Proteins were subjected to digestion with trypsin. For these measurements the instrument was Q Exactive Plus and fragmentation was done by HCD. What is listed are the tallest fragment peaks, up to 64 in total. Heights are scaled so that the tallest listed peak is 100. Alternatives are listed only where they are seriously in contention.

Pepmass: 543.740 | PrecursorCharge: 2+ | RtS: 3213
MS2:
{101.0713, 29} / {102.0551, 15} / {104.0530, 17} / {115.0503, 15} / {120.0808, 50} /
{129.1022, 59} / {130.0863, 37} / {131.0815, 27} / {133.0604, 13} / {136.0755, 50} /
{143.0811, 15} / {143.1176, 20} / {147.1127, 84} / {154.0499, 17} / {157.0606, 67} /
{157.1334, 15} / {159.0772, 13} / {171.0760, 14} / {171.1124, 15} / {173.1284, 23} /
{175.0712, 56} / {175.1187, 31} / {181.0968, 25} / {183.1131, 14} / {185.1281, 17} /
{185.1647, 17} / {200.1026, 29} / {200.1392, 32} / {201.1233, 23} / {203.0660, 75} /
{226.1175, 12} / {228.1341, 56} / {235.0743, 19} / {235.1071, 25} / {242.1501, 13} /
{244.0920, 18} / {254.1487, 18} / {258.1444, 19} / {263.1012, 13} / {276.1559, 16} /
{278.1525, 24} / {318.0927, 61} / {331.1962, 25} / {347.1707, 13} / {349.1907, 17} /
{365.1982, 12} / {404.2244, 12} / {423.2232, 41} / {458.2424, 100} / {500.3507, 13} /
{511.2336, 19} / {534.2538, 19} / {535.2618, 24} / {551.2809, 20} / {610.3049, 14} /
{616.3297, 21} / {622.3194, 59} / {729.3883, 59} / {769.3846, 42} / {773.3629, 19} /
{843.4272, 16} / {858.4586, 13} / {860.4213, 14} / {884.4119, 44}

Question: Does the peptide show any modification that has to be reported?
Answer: Negative.

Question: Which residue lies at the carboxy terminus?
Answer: K = lysine.

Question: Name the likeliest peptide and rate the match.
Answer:
1. SDDFAQFEK	99%

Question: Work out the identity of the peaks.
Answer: 147.1127 -> y1 | 276.1559 -> y2 | 423.2232 -> y3 | 551.2809 -> y4 | 622.3194 -> y5 | 769.3846 -> y6 | 884.4119 -> y7 | 203.0660 -> b2 | 318.0927 -> b3 | 129.1022 -> y1-H2O | 130.0863 -> y1-NH3 | 258.1444 -> y2-H2O | 534.2538 -> y4-NH3 | 175.0712 -> a2 | 347.1707 -> FAQ internal | 101.0713 -> Q immonium | 102.0551 -> E immonium | 120.0808 -> F immonium

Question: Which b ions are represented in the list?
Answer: b2 and b3.

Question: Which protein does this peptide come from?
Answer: Uncharacterized protein (AXG93_4170s1040, A0A176VML5), residues 1804 to 1812.

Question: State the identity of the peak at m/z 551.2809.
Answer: For m/z 551.2809, the assignment is y4: the last 4 residues (QFEK), charge 1+.